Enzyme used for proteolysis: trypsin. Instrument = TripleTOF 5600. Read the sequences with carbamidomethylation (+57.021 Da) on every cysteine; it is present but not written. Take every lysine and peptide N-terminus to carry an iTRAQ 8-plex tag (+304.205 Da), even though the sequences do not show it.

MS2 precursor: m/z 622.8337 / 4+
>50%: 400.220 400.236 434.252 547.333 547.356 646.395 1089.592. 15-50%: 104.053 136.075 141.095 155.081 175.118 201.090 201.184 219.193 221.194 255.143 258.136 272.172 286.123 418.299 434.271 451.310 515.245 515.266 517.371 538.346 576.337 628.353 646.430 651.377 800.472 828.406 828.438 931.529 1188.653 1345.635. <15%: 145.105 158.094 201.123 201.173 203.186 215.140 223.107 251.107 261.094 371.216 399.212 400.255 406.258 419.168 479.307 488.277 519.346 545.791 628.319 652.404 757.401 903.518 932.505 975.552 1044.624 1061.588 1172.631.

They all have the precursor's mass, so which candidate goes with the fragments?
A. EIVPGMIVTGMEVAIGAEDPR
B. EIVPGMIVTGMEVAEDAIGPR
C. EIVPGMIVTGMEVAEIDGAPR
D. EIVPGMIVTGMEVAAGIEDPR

C. Number of matched b and y ions: 9 for A, 10 for B, 13 for C and 9 for D.

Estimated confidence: very high, 99%
Ions assigned:
| m/z | ion |
|---|---|
| 175.118 | y1 |
| 272.172 | y2 |
| 400.236 | y4 |
| 515.266 | y5 |
| 258.136 | y5 2+ |
| 628.353 | y6 |
| 828.406 | y8 |
| 1345.635 | y13 |
| 434.252 | b1 |
| 547.333 | b2 |
| 800.472 | b5 |
| 931.529 | b6 |
| 1044.624 | b7 |
| 158.094 | y1-NH3 |
| 255.143 | y2-NH3 |
| 406.258 | a1 |
| 519.346 | a2 |
| 286.123 | internal-PGM |
| 104.053 | Imm-M |